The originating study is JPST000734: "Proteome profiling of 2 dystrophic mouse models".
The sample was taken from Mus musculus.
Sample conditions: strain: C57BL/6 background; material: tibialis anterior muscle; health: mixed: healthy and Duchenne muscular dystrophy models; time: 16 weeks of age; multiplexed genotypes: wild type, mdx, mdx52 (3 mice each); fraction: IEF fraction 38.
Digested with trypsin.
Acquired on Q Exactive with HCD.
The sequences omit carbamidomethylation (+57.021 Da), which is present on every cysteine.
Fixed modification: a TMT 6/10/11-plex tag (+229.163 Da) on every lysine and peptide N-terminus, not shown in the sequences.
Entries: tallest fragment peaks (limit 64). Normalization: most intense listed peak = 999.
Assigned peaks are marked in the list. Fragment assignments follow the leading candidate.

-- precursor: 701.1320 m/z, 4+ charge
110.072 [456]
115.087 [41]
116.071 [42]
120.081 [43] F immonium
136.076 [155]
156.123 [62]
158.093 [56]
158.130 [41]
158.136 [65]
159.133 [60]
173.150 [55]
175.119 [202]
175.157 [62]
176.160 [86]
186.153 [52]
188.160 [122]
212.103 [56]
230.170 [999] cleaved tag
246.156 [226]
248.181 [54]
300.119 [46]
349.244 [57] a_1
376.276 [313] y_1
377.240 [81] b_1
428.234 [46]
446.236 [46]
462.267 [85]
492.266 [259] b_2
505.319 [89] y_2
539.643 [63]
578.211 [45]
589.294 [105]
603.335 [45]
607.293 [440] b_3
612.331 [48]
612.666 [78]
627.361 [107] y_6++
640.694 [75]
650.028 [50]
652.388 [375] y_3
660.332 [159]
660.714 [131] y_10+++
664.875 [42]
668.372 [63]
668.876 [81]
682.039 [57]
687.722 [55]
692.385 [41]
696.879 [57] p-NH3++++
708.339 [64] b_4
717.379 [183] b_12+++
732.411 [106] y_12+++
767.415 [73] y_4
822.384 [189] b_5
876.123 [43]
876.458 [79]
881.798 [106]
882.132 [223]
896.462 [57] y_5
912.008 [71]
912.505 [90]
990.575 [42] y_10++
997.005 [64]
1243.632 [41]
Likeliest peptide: FDDTNPE[Methyl]KEKEDFEK
Confidence: 45%
Other contenders: FDDTNPEKE[Methyl]KEDFEK (prob. 45%)
Localization is not certain.
Protein's organism: Mus musculus | Neutral mass: 2800.499 Da